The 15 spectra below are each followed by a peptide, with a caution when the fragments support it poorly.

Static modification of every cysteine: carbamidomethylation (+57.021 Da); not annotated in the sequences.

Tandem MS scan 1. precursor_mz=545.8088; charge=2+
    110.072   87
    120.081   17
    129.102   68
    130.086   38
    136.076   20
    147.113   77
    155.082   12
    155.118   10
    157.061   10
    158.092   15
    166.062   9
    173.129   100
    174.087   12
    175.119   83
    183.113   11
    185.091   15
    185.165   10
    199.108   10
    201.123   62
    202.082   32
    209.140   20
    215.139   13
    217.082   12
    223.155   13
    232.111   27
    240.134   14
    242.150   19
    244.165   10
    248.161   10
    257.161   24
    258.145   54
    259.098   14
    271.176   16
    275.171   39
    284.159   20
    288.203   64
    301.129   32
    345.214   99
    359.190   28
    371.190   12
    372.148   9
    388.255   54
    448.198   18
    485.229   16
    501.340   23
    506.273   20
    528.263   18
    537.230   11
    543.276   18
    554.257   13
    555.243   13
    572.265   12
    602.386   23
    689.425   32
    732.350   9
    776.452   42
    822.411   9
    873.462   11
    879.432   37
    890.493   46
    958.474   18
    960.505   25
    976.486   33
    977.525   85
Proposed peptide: ISNSSTLLQK (prob. 99%)
Molecular formula: C46H83N13O17
Mass error: +0.1 ppm
Matched intensity: 55%
Ion assignments: y_1+ 147.113; y_2+ 275.171; y_3+ 388.255; y_4+ 501.340; y_5+ 602.386; y_6+ 689.425; y_6++ 345.214; y_7+ 776.452; y_8+ 890.493; y_9+ 977.525; b_2+ 201.123; y_1-H2O+ 129.102; y_1-NH3+ 130.086; y_2-H2O+ 257.161; y_2-NH3+ 258.145; y_8-NH3+ 873.462; y_9-NH3+ 960.505; b_2-H2O+ 183.113; b_6-H2O+ 572.265; a_2+ 173.129; internal-SN-CO 174.087; internal-SN 202.082; internal-TL 215.139; internal-LQ 242.150

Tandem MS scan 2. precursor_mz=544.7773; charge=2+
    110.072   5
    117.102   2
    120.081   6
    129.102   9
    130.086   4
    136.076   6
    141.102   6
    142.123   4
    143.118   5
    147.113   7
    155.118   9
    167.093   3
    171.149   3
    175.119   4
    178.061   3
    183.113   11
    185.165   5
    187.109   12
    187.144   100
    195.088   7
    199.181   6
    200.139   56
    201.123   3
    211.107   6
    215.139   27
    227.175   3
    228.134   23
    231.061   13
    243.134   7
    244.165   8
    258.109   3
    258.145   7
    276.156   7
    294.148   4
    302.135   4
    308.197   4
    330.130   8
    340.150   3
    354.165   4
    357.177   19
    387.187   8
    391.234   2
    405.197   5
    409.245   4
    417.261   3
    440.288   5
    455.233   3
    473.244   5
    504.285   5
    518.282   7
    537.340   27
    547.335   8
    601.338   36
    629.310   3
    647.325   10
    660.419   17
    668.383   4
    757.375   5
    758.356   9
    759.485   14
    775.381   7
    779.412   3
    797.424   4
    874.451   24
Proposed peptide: NIEMPPLM[Oxidation]K (prob. 99%)
Molecular formula: C47H81N11O14S2
Mass error: -0.5 ppm
Matched intensity: 34%
Ion assignments: y_1+ 147.113; y_2+ 294.148; y_4+ 504.285; y_5+ 601.338; b_2+ 228.134; b_3+ 357.177; y_1-H2O+ 129.102; y_1-NH3+ 130.086; y_4-CH4SO+ 440.288; y_5-CH4SO+ 537.340; y_6-CH4SO+ 668.383; y_7-CH4SO+ 797.424; b_2-NH3+ 211.107; b_3-NH3+ 340.150; a_2+ 200.139; internal-PPL 308.197; internal-PPLM[Oxidation] 455.233

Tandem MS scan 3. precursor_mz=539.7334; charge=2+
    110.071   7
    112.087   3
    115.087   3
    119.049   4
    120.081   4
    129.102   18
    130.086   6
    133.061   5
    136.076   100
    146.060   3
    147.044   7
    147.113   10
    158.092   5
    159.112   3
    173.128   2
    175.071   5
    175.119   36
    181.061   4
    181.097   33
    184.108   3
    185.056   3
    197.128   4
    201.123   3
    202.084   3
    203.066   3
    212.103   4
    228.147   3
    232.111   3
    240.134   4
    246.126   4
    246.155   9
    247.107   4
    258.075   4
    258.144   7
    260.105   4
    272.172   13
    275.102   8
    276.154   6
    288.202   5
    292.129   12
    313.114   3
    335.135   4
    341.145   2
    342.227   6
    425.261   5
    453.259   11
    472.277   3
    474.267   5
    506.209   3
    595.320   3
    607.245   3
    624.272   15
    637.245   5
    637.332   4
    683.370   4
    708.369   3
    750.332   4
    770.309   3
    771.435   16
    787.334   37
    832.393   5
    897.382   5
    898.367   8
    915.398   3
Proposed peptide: YQYGNYDR (prob. 99%)
Molecular formula: C48H63N13O16
Mass error: +0.6 ppm
Matched intensity: 46%
Ion assignments: y_1+ 175.119; y_5+ 624.272; y_6+ 787.334; y_7+ 915.398; b_2+ 292.129; y_1-NH3+ 158.092; y_5-NH3+ 607.245; y_6-NH3+ 770.309; y_7-H2O+ 897.382; y_7-NH3+ 898.367; b_2-NH3+ 275.102; internal-YGN 335.135; Imm-R-NH3 112.087; Imm-Y 136.076

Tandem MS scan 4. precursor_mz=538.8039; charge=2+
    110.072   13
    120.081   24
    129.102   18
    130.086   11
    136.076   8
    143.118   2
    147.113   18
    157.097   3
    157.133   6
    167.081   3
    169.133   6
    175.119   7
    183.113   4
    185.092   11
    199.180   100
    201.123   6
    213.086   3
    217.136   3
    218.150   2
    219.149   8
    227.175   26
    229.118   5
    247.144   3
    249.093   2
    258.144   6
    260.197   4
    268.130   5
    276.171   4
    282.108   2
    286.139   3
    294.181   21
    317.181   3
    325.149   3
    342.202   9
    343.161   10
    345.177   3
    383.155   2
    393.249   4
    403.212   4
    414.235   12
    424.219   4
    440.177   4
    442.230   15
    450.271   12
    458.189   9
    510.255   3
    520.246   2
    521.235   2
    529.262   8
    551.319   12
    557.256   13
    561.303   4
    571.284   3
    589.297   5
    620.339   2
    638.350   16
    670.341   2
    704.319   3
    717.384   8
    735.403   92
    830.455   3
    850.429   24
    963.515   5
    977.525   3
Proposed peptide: LLDPSTGVFK (prob. 99%)
Molecular formula: C50H81N11O15
Mass error: +1.8 ppm
Matched intensity: 76%
Ion assignments: y_1+ 147.113; y_2+ 294.181; y_3+ 393.249; y_4+ 450.271; y_5+ 551.319; y_6+ 638.350; y_7+ 735.403; y_8+ 850.429; y_9+ 963.515; b_2+ 227.175; b_3+ 342.202; y_1-H2O+ 129.102; y_1-NH3+ 130.086; y_2-H2O+ 276.171; y_6-H2O+ 620.339; a_2+ 199.180; internal-GV 157.097; internal-PS-H2O 167.081; internal-PS 185.092; internal-LD-CO 201.123; internal-DP 213.086; internal-VF-CO 219.149; internal-LD 229.118; internal-VF 247.144; internal-TGV 258.144; internal-PST-H2O 268.130; internal-PST 286.139; internal-PSTG 343.161; internal-STGV 345.177; internal-PSTGV 442.230; internal-PSTGVF 589.297; Imm-F 120.081

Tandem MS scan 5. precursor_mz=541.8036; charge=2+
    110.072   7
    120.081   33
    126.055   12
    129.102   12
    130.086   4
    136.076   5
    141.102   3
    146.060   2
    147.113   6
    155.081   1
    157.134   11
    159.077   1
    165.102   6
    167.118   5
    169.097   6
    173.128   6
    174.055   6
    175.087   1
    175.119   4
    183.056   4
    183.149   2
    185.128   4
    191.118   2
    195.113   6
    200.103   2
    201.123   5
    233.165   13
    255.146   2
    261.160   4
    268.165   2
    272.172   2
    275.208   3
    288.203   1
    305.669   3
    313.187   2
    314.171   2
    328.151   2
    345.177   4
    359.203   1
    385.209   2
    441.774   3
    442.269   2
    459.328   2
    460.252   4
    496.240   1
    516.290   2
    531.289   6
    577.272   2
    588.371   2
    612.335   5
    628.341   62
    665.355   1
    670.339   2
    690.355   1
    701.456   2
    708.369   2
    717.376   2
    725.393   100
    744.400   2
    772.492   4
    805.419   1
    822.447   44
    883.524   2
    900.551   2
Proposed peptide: LFPPPATSPR (prob. 99%)
Molecular formula: C51H79N13O13
Mass error: +0.6 ppm
Matched intensity: 66%
Ion assignments: y_1+ 175.119; y_2+ 272.172; y_3+ 359.203; y_4+ 460.252; y_5+ 531.289; y_6+ 628.341; y_7+ 725.393; y_8+ 822.447; b_2+ 261.160; y_2-NH3+ 255.146; y_6-H2O++ 305.669; y_7-NH3+ 708.369; y_8-NH3+ 805.419; a_2+ 233.165; internal-PA-CO 141.102; internal-PP-CO 167.118; internal-PA 169.097; internal-PP 195.113; Imm-F 120.081

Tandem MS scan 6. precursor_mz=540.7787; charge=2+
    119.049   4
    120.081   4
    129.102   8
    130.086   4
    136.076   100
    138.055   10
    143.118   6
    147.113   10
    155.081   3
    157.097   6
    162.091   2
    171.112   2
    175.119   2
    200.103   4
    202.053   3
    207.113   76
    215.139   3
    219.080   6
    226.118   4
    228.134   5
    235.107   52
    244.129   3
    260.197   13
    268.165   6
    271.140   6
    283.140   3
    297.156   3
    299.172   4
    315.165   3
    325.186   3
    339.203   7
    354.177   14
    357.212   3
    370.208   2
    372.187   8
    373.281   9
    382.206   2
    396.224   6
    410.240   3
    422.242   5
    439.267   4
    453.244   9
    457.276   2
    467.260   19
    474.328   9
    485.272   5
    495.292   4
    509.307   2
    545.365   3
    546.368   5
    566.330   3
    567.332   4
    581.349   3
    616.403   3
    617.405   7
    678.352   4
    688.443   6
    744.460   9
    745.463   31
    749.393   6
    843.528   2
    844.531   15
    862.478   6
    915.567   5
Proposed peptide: AM[Oxidation]LAAEVFGR (prob. 65%)
Ion assignments: y_1+ 175.119; y_6+ 678.352; y_7+ 749.393; y_8+ 862.478; b_2+ 219.080; b_2-CH4SO+ 155.081; b_3-CH4SO+ 268.165; b_4-CH4SO+ 339.203; b_5-CH4SO+ 410.240; Imm-F 120.081

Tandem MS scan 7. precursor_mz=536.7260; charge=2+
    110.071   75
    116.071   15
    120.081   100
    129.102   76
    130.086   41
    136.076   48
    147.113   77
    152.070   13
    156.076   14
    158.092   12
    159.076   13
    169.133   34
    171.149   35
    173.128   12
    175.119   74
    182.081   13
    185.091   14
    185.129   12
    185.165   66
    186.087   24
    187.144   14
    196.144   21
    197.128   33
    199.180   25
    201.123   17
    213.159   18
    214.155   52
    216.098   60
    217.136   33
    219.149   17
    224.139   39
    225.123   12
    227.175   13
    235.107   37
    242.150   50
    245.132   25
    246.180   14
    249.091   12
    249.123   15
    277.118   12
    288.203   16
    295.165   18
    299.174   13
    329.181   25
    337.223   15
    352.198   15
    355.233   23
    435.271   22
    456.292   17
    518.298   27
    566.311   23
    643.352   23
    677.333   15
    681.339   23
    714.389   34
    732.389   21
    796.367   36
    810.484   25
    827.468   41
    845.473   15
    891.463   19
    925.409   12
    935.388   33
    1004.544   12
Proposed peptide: M[Oxidation]EDDMFLR (prob. 99%)
Molecular formula: C44H69N11O16S2
Mass error: +0.9 ppm
Matched intensity: 18%
Ion assignments: y_1+ 175.119; y_2+ 288.203; y_3+ 435.271; y_4+ 566.311; y_5+ 681.339; y_6+ 796.367; y_7+ 925.409; y_1-NH3+ 158.092; a_2+ 249.091; Imm-F 120.081

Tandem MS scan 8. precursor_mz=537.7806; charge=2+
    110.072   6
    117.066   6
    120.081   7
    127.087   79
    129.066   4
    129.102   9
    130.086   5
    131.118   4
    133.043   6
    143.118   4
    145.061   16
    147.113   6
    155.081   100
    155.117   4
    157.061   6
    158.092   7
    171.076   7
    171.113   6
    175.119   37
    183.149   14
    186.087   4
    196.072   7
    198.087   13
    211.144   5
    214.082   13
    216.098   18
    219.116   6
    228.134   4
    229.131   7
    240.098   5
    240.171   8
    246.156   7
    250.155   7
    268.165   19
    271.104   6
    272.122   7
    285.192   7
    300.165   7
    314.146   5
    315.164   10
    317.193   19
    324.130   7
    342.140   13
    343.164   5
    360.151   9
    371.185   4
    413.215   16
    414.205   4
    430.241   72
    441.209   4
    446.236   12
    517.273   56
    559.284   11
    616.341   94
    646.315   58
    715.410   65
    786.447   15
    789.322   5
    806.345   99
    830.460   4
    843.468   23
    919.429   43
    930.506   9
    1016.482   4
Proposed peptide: GSSGAVVAEAAR (prob. 99%)
Molecular formula: C43H75N15O17
Mass error: +0.1 ppm
Matched intensity: 42%
Ion assignments: y_1+ 175.119; y_2+ 246.156; y_3+ 317.193; y_4+ 446.236; y_5+ 517.273; y_6+ 616.341; y_7+ 715.410; y_8+ 786.447; y_9+ 843.468; y_10+ 930.506; b_2+ 145.061; b_5+ 360.151; y_1-NH3+ 158.092; y_2-NH3+ 229.131; y_3-NH3+ 300.165; b_3-H2O+ 214.082; b_4-H2O+ 271.104; b_5-H2O+ 342.140; b_6-H2O+ 441.209; a_2+ 117.066; internal-SGA-H2O 198.087; internal-SGA 216.098; internal-GAV 228.134; internal-AEA 272.122; internal-SGAV 315.164; internal-AEAA 343.164

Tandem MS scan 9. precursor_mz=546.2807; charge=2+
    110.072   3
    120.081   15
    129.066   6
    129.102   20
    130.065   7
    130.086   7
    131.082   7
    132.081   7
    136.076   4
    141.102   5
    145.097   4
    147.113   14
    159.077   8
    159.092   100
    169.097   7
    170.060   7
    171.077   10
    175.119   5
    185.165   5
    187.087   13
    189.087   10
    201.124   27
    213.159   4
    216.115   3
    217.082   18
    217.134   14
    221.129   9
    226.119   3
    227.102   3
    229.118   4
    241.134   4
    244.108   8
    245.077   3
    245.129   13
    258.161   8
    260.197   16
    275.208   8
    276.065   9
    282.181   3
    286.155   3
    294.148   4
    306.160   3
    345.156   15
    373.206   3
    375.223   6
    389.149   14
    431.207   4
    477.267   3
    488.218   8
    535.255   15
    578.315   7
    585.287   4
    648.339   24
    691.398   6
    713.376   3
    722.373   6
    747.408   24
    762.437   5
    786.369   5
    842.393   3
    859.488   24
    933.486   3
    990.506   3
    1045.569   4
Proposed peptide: TGWVICDIK (prob. 99%)
Molecular formula: C49H78N12O14S
Mass error: -1.2 ppm
Matched intensity: 46%
Taxon: Spodoptera frugiperda
Ion assignments: y_1+ 147.113; y_2+ 260.197; y_3+ 375.223; y_4+ 535.255; y_5+ 648.339; y_6+ 747.408; y_7+ 933.486; y_8+ 990.506; b_2+ 159.077; b_3+ 345.156; y_1-H2O+ 129.102; y_1-NH3+ 130.086; a_2+ 131.082; internal-ICD 389.149; internal-VICD 488.218; Imm-W 159.092

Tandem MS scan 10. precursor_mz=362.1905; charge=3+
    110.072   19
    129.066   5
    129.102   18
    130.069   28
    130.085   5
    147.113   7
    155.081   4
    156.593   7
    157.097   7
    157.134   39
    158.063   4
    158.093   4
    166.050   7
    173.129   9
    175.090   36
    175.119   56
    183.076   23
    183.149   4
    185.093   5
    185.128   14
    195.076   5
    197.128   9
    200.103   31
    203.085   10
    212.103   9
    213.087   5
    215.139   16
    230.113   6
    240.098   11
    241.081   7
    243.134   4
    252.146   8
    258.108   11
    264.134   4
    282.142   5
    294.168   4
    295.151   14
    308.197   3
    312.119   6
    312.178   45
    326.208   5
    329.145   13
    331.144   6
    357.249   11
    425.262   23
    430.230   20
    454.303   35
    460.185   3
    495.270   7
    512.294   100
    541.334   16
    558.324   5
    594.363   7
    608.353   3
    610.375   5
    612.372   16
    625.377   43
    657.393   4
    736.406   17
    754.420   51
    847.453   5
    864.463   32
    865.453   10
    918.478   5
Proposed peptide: MAQEISIHR (prob. 99%)
Molecular formula: C45H77N15O14S
Mass error: +0.1 ppm
Matched intensity: 62%
Ion assignments: y_1+ 175.119; y_2+ 312.178; y_2++ 156.593; y_3+ 425.262; y_4+ 512.294; y_5+ 625.377; y_6+ 754.420; y_6+++ 252.146; b_2+ 203.085; b_3+ 331.144; b_4+ 460.185; y_1-NH3+ 158.093; y_2-H2O+ 294.168; y_2-NH3+ 295.151; y_4-NH3+ 495.270; y_5-NH3+ 608.353; y_6-H2O+ 736.406; y_7-H2O+ 864.463; y_7-NH3+ 865.453; a_2+ 175.090; internal-AQ 200.103; internal-EI-CO 215.139; internal-QE-CO 230.113; internal-QE-H2O 240.098; internal-EI 243.134; internal-QE 258.108; internal-AQE 329.145; Imm-H 110.072

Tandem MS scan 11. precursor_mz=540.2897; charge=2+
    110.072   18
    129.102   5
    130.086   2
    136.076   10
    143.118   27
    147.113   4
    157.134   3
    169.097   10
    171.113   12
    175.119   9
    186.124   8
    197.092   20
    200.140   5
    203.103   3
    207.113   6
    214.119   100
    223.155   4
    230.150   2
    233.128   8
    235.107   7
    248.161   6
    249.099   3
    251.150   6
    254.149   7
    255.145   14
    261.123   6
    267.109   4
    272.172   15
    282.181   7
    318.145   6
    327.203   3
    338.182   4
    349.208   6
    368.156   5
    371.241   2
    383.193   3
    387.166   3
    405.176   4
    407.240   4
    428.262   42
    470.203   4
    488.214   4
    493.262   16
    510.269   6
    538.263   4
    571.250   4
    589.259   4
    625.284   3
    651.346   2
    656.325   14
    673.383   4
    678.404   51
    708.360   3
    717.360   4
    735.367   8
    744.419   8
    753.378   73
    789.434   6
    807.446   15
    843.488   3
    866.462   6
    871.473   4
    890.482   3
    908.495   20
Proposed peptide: VNIPYGSTTK (prob. 99%)
Molecular formula: C48H78N12O16
Mass error: -1.0 ppm
Matched intensity: 45%
Taxon: Spodoptera frugiperda
Ion assignments: y_1+ 147.113; y_2+ 248.161; y_3+ 349.208; y_5+ 493.262; y_6+ 656.325; y_7+ 753.378; y_8+ 866.462; b_2+ 214.119; b_3+ 327.203; y_1-H2O+ 129.102; y_1-NH3+ 130.086; y_2-H2O+ 230.150; y_7-H2O+ 735.367; b_2-NH3+ 197.092; a_2+ 186.124; internal-TT 203.103; internal-PY-CO 233.128; internal-PY 261.123; internal-PYG 318.145; internal-PYGS 405.176; Imm-Y 136.076

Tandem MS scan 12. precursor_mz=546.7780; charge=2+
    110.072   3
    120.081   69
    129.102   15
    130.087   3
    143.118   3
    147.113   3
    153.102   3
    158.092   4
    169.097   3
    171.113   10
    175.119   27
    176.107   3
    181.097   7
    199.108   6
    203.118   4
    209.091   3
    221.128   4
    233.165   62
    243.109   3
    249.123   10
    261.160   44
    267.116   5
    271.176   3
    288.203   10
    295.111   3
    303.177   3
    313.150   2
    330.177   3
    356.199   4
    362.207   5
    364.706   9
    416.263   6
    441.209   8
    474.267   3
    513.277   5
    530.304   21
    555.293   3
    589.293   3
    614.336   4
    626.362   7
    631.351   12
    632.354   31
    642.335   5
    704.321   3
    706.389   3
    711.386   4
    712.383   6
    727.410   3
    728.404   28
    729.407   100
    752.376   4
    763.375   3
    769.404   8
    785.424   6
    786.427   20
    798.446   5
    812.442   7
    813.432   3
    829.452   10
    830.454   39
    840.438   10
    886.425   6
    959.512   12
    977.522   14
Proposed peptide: M[Oxidation]FATPSPGIR (prob. 95%)
Molecular formula: C48H77N13O14S
Mass error: -1.8 ppm
Matched intensity: 18%
Ion assignments: y_1+ 175.119; y_2+ 288.203; y_6+ 626.362; y_7+ 727.410; y_8+ 798.446; b_2+ 295.111; y_1-NH3+ 158.092; y_2-NH3+ 271.176; a_2+ 267.116; Imm-F 120.081

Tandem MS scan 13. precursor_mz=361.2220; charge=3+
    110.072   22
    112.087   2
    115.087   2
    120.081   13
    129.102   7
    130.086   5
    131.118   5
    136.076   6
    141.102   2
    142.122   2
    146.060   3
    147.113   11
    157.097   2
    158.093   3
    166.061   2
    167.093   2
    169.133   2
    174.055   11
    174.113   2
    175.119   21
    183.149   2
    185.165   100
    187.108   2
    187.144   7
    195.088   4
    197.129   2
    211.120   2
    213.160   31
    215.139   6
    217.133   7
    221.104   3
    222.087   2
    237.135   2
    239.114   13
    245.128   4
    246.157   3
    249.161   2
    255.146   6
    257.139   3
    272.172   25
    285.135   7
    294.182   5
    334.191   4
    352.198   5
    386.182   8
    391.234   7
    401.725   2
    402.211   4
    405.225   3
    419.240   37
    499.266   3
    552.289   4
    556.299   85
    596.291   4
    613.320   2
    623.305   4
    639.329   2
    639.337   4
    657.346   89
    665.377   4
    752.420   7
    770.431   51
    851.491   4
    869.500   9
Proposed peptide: VLVLTHFPR (prob. 99%)
Molecular formula: C52H84N14O11
Mass error: -0.2 ppm
Matched intensity: 83%
Ion assignments: y_1+ 175.119; y_2+ 272.172; y_3+ 419.240; y_4+ 556.299; y_5+ 657.346; y_6+ 770.431; y_7+ 869.500; b_2+ 213.160; y_1-NH3+ 158.093; y_2-NH3+ 255.146; y_3-NH3+ 402.211; y_5-H2O+ 639.337; y_6-H2O+ 752.420; y_7-H2O+ 851.491; a_2+ 185.165; internal-LT-CO 187.144; internal-LT-H2O 197.129; internal-TH-CO 211.120; internal-LT 215.139; internal-FP-CO 217.133; internal-TH-H2O 221.104; internal-TH 239.114; internal-FP 245.128; internal-HF-CO 257.139; internal-HF 285.135; internal-LTH 352.198; internal-THF 386.182; internal-LTHF 499.266; Imm-H 110.072; Imm-R-NH3 112.087; Imm-F 120.081

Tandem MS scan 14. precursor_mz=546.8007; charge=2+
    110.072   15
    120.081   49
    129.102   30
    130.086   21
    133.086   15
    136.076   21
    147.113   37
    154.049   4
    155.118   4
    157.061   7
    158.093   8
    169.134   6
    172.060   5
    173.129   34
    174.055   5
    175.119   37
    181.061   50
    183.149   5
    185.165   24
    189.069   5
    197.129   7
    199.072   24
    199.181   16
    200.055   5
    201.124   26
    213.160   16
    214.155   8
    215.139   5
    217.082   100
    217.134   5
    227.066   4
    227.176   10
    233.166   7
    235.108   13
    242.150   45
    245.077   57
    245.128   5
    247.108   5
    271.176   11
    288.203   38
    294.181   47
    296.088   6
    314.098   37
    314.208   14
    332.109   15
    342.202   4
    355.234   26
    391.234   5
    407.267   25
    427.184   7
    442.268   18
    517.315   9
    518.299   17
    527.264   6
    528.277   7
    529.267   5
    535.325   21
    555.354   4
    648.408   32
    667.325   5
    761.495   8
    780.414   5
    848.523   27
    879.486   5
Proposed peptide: DESLIQIFK (prob. 99%)
Molecular formula: C50H81N11O16
Mass error: +0.5 ppm
Matched intensity: 65%
Ion assignments: y_1+ 147.113; y_2+ 294.181; y_3+ 407.267; y_4+ 535.325; y_5+ 648.408; y_6+ 761.495; y_7+ 848.523; b_2+ 245.077; b_3+ 332.109; y_1-H2O+ 129.102; y_1-NH3+ 130.086; y_4-H2O+ 517.315; y_4-NH3+ 518.299; b_2-H2O+ 227.066; b_3-H2O+ 314.098; b_4-H2O+ 427.184; a_2+ 217.082; internal-SL-CO 173.129; internal-LI-CO 199.181; internal-SL 201.124; internal-IQ-CO 214.155; internal-LI 227.176; internal-IQ 242.150; internal-SLI 314.208; internal-LIQ 355.234; internal-SLIQ 442.268; Imm-F 120.081

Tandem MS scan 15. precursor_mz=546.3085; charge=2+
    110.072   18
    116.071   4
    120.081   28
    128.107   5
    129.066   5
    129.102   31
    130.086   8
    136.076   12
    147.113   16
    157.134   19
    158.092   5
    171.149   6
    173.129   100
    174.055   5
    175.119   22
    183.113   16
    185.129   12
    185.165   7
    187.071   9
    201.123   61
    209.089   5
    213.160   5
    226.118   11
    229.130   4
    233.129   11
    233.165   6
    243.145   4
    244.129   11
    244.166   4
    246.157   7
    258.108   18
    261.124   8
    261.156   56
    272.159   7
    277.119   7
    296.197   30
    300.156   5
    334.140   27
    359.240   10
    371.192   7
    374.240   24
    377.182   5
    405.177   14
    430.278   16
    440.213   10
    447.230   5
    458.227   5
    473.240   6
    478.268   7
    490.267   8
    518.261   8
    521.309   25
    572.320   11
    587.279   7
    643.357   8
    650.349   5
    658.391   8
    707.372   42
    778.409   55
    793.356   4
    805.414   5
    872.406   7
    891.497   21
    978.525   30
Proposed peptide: ISLAGEFLNK (prob. 99%)
Molecular formula: C50H82N12O15
Mass error: +0.2 ppm
Matched intensity: 71%
Ion assignments: y_1+ 147.113; y_2+ 261.156; y_3+ 374.240; y_4+ 521.309; y_5+ 650.349; y_6+ 707.372; y_7+ 778.409; y_8+ 891.497; y_9+ 978.525; b_2+ 201.123; y_1-H2O+ 129.102; y_1-NH3+ 130.086; y_2-H2O+ 243.145; y_2-NH3+ 244.129; b_2-H2O+ 183.113; b_3-H2O+ 296.197; a_2+ 173.129; internal-AG 129.066; internal-LA-CO 157.134; internal-LA 185.129; internal-GE 187.071; internal-AGE 258.108; internal-SLA 272.159; internal-EF 277.119; internal-GEF 334.140; internal-LAGE 371.192; internal-AGEF 405.177; Imm-F 120.081

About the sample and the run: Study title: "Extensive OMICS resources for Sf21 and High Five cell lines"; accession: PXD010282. The study covers Spodoptera frugiperda and Trichoplusia ni. The sample: strain: Sf21; material: cells; extract: tryptic peptides, high pH reversed-phase prefractionated; method: MaxQuant Andromeda peak list, HCD FTMS. The peptides result from digestion with trypsin. Where isotope peaks gave a fragment's charge, it was converted to its singly charged m/z.